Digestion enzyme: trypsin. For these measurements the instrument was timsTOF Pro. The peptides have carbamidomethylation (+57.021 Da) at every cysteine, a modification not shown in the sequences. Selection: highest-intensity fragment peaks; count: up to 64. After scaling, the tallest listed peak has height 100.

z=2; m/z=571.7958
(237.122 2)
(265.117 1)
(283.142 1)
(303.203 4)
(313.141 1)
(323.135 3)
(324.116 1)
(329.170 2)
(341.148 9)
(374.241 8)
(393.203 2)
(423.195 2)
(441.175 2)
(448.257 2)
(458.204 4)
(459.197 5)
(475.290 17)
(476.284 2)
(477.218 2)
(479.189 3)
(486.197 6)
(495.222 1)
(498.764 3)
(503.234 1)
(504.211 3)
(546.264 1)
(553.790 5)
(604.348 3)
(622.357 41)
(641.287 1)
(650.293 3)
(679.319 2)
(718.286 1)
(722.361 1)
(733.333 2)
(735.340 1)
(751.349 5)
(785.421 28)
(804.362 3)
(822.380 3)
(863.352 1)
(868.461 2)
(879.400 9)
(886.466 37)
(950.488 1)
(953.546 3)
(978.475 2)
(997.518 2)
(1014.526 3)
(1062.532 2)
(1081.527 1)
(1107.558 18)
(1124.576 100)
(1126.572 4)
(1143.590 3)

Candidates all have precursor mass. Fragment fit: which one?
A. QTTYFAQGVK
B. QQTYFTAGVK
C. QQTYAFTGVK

Option B. Matching the b and y ions to the spectrum gives 3 for A, 7 for B and 5 for C.

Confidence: confident
Marked peaks: internal TY-CO 237.122, internal TY 265.117, y3 303.203, b3-NH3 341.148, y4 374.241, y5 475.290, y9-H2O 2+ 498.764, b4-NH3 504.211, y6-H2O 604.348, y6 622.357, b5-H2O 650.293, b6-H2O 751.349, y7 785.421, b7-H2O 822.380, y8-H2O 868.461, b8-H2O 879.400, y8 886.466, b9-H2O 978.475, y9 1014.526